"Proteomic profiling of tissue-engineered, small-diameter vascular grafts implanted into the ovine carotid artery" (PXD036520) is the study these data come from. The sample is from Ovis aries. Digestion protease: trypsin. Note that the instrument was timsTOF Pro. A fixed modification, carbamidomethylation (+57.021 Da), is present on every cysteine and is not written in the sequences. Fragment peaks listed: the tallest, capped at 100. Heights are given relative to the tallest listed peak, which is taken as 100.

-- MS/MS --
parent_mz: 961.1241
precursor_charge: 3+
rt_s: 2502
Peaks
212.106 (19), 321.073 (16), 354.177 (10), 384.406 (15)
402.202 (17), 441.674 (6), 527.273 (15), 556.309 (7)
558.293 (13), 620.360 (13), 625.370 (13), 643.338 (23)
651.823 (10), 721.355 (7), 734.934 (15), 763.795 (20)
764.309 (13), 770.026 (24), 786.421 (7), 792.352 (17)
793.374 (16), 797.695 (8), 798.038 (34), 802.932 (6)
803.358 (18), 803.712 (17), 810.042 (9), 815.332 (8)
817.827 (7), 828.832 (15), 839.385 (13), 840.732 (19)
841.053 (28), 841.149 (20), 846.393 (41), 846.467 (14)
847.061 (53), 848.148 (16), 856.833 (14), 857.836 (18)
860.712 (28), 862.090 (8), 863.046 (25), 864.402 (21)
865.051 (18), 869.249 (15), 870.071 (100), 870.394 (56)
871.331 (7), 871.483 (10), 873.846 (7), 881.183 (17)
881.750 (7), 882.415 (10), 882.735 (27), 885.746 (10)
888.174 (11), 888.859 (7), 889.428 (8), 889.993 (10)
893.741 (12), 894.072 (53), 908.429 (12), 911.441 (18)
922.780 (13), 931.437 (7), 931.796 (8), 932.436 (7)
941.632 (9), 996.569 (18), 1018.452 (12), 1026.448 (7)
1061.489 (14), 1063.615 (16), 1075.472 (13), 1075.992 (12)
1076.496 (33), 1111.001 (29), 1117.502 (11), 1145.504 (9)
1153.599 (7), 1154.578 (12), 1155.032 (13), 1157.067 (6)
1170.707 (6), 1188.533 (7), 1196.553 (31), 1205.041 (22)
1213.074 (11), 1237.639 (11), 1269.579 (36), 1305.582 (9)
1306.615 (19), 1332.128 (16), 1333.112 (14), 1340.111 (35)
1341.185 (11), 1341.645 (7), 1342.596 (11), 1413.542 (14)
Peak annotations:
ion	m/z
y15²⁺	734.934
b2	321.073
b12	1413.542
b13²⁺	763.795
b15²⁺	856.833
b19²⁺	1075.472
b20²⁺	1111.001
b22²⁺	1205.041
b25²⁺	1340.111
y6-H2O	556.309
y7-H2O	643.338
b21-H2O²⁺	1145.504
b22-NH3²⁺	1196.553
Rank 1: CCAADDKEGCFVLEGPKLVASTQAALA (good)
Intensity explained: 15%
Bond coverage: 8 of 26
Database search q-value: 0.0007
Measured neutral mass: 2880.350 Da
Residues the ladder does not order: A3-V12, E14-G15, P16-V19, S21-T22, Q23-A25, L26-A27